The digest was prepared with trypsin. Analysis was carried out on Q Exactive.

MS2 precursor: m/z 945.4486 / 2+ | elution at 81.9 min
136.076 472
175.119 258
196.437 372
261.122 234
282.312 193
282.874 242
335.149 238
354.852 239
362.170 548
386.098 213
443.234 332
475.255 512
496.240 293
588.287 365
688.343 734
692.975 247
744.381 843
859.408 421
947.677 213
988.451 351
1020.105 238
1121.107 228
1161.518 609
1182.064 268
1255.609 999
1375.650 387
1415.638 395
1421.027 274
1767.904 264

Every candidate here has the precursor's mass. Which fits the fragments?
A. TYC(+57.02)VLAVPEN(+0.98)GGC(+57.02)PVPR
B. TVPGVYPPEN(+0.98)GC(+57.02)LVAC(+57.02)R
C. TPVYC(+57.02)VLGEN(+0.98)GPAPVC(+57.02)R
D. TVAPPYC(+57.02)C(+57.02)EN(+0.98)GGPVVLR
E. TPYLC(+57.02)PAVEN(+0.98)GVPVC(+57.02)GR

E
b and y ion matches: 1 for A, 2 for B, 2 for C, 1 for D and 9 for E.

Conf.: 99%
Peak identities: Imm-Y at 136.076, y1 at 175.119, internal PY at 261.122, b3 at 362.170, b4 at 475.255, y5 at 588.287, y7 at 744.381, y8 at 859.408, y9 at 988.451, y12 at 1255.609, y13 at 1415.638